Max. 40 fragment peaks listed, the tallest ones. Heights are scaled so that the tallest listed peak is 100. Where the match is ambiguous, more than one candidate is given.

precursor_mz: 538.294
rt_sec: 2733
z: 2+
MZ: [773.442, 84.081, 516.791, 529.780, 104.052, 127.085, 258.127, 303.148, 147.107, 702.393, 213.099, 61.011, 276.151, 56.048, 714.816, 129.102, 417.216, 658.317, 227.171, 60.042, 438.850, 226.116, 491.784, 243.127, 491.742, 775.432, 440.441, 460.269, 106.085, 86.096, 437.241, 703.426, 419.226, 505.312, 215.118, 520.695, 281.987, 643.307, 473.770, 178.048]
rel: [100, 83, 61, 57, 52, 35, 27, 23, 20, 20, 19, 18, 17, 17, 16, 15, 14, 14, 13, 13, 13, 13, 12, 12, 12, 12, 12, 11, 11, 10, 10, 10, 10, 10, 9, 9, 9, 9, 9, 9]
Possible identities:
#1 MK[+43.0058]ALEIAEK | 0.55
Fragment matches: 84.081 -> imm K-NH3, 104.052 -> imm M, 303.148 -> b2, 702.393 -> y6, 276.151 -> y2, 129.102 -> y1-H2O, 460.269 -> y4, 86.096 -> imm L/I

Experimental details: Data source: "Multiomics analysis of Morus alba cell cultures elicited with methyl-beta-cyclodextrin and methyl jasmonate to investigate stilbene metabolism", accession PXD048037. Sample source (organism): Morus alba. Recorded for this sample: material: suspension culture cells; extract: total protein, phenol extraction, tryptic digest. Proteolysis: trypsin. Fragmentation: CID; instrument: 6550 iFunnel Q-TOF LC/MS.